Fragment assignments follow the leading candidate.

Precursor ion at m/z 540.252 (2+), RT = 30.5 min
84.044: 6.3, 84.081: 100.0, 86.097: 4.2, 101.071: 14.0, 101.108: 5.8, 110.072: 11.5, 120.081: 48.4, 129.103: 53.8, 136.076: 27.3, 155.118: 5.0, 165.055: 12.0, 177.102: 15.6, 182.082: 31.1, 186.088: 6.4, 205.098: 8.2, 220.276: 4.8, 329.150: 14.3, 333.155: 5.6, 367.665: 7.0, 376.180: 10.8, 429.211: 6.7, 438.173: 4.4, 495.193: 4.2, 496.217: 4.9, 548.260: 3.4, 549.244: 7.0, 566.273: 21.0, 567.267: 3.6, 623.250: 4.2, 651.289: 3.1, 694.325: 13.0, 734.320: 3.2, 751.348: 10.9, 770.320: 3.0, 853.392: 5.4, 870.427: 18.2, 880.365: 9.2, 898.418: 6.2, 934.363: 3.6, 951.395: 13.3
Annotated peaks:
immonium Q-NH3 84.044
immonium K-NH3 84.081
immonium Q 101.071
a1 101.108
immonium H 110.072
immonium F 120.081
immonium Y 136.076
int GF-CO 177.102
y1 182.082
int AN 186.088
int GF 205.098
y2 329.150
int QGF 333.155
b7-NH3^2+ 367.665
b7^2+ 376.180
b4 429.211
int ANDH 438.173
int NDHQ 495.193
y4-H2O 496.217
b5-H2O 548.260
b5-NH3 549.244
b5 566.273
y5 651.289
b6 694.325
b7-NH3 734.320
b7 751.348
a8 870.427
y7 880.365
b8 898.418
y8-NH3 934.363
y8 951.395
Possible sequences:
* KANDHQGFY - 0.99
Backbone bonds with an ion: 7 of 8
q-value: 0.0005
Protein match: Exportin-2 (CSE1L, P55060)
Residues: 741-749
Neutral mass: 1078.489 Da

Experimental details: Species: Homo sapiens. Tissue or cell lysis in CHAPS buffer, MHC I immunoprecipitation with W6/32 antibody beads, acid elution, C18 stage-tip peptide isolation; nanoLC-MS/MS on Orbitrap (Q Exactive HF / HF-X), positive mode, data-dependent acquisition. Recorded for this sample: extract: MHC class I immunoprecipitated peptides. No protease was used to prepare these peptides.